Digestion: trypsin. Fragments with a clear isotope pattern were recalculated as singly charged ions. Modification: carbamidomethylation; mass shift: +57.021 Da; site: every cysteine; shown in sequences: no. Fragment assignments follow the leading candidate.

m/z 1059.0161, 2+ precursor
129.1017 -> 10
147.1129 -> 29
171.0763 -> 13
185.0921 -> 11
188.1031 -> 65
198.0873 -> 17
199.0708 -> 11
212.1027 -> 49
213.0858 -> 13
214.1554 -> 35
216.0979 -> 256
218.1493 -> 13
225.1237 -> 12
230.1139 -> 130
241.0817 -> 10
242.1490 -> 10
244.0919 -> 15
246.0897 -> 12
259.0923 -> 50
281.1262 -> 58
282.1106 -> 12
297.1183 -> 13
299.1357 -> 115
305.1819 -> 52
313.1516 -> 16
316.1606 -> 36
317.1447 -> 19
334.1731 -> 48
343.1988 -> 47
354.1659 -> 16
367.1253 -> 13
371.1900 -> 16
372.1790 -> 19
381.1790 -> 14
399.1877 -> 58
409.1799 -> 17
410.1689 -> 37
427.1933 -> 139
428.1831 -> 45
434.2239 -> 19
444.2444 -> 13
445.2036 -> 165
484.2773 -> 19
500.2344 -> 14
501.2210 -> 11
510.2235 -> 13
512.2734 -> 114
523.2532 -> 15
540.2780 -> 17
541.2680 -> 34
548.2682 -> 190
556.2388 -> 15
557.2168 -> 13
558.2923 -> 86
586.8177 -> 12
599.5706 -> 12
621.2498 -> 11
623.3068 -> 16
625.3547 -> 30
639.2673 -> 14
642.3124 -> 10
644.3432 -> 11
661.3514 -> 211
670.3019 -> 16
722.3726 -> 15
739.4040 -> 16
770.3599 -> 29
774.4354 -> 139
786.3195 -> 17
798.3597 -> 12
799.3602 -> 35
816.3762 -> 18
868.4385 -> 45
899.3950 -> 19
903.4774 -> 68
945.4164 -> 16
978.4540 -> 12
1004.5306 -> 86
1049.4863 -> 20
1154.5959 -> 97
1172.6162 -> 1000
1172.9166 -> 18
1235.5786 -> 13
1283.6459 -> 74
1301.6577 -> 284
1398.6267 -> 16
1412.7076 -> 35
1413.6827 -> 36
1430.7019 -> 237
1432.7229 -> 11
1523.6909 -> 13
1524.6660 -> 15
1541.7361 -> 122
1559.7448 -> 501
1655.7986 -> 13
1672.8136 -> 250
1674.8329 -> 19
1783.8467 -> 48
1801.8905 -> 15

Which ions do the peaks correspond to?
{"y1 +K": 147.11, "y2 +A": 218.15, "y3 +S": 305.18, "y4 +E": 434.22, "y5 +N": 548.27, "y6 +L": 661.35, "y7 +I": 774.44, "y8 +E": 903.48, "y9 +T": 1004.53, "y11 +PA": 1172.62, "y11 2+": 586.82, "y12 +E": 1301.66, "y13 +E": 1430.70, "y14 +E": 1559.74, "y15 +I": 1672.81, "b2 +NT": 216.10, "b3 +T": 317.14, "b4 +Q": 445.20, "b5 +I": 558.29, "b7 +EE": 816.38, "b8 +E": 945.42, "y1-H2O": 129.10, "y11-H2O": 1154.60, "y12-H2O": 1283.65, "y13-NH3": 1413.68, "y14-H2O": 1541.74, "y15-NH3": 1655.80, "y16-NH3": 1783.85, "b2-H2O": 198.09, "b2-NH3": 199.07, "b3-H2O": 299.14, "b4-H2O": 427.19, "b5-H2O": 540.28, "b6-NH3": 670.30, "b7-H2O": 798.36, "a2": 188.10, "internal TQ-H2O": 212.10, "internal QI-CO": 214.16, "internal TQ": 230.11, "internal EE-H2O": 241.08, "internal QI": 242.15, "internal NE": 244.09, "internal EE": 259.09, "internal TQI": 343.20, "internal IEE-H2O": 354.17, "internal QIE": 371.19, "internal IEE": 372.18, "internal EPAT": 399.19, "internal TTQI": 444.24, "internal QIEE": 500.23, "internal IEEE": 501.22, "internal PATEI": 512.27, "internal PATEIL": 625.35}

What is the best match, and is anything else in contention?
  NTTQIEEEPATEILNESAK | confident, 99%